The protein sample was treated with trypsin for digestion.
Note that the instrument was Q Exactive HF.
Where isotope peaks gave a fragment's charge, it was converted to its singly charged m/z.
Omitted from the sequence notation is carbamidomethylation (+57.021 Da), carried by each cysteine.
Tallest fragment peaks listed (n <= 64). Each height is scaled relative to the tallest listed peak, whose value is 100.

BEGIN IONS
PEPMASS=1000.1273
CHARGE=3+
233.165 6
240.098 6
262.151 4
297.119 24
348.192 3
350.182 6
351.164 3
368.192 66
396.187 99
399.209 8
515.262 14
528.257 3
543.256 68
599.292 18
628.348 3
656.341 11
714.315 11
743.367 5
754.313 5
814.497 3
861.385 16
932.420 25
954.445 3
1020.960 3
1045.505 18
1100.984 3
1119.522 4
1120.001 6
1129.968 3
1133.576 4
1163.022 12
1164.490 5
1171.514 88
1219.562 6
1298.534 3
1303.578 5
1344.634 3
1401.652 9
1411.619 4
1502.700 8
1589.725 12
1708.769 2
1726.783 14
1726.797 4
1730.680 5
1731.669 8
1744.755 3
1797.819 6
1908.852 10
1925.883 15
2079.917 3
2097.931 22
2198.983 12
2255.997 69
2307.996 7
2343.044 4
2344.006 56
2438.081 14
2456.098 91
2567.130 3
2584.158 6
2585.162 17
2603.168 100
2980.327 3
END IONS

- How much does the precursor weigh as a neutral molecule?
  Multiplying (m/z − 1.00728) by 3 gives a neutral mass of 2997.360 Da.

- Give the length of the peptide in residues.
  It has 30 residues.

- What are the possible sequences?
  1. [Gln->pyro-Glu]-QQGVFISGTGDQAHSTGGNGALAFDAEHSR (prob. 99%)

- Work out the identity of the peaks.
  y2 262.151
y3 399.209
y4 528.257
y5 599.292
y6 714.315
y7 861.385
y8 932.420
y9 1045.505
y13 1344.634
y14 1401.652
y15 1502.700
y16 1589.725
y17 1726.783
y18 1797.819
y19 1925.883
y20²⁺ 1020.960
y21 2097.931
y22 2198.983
y23 2255.997
y24 2343.044
y25 2456.098
y26 2603.168
b2 240.098
b3 297.119
b4 396.187
b5 543.256
b6 656.341
b7 743.367
y17-H2O 1708.769
y19-NH3 1908.852
y19-H2O²⁺ 954.445
y21-H2O 2079.917
y23-NH3²⁺ 1120.001
y24-H2O²⁺ 1163.022
y25-H2O²⁺ 1219.562
y26-H2O 2585.162
a4 368.192
a5 515.262
a6 628.348
int. FIS 348.192

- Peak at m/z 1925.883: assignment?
  m/z: 1925.883 | Ion: y19 | Description: the last 19 residues (QAHSTGGNGALAFDAEHSR), charge 1+

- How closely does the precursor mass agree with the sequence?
  Calculated m/z 1000.1273 implies an error of 0.0 ppm.